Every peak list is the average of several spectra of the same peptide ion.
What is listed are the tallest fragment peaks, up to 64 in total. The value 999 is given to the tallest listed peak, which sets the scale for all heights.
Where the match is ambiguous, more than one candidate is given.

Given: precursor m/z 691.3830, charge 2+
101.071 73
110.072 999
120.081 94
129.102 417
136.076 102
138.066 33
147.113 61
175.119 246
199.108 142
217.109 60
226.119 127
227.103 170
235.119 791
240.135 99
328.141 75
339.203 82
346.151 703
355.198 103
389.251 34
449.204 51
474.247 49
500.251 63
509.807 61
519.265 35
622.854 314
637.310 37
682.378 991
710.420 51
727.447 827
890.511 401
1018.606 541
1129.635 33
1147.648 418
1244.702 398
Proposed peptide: HPEKYPQLTIR, confident, 99%
Modifications: none
Chemical formula: C63H100N18O17
Monoisotopic mass: 1380.7514 Da
Source protein: Autonomous glycyl radical cofactor (grcA, P68066)
Residues: 89-99
Organism: Escherichia coli
Residues the ladder does not order: P6-L8, T9-I10
Annotation:
101.071 73 Imm-Q
110.072 999 Imm-H
120.081 94 ?
129.102 417 ?
136.076 102 Imm-Y
138.066 33 ?
147.113 61 ?
175.119 246 y1
199.108 142 internal-PE-CO
217.109 60 b2-H2O
226.119 127 internal-PQ
227.103 170 internal-PE
235.119 791 b2
240.135 99 ?
328.141 75 ?
339.203 82 internal-PQL
346.151 703 b3-H2O
355.198 103 internal-PEK
389.251 34 y3
449.204 51 ?
474.247 49 b4-H2O
500.251 63 ?
509.807 61 y8++
519.265 35 ?
622.854 314 y10++
637.310 37 b5-H2O
682.378 991 p-H2O++
710.420 51 y6-NH3
727.447 827 y6
890.511 401 y7
1018.606 541 y8
1129.635 33 y9-H2O
1147.648 418 y9
1244.702 398 y10

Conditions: Material from Escherichia coli was analysed. Which fragmentation method? HCD.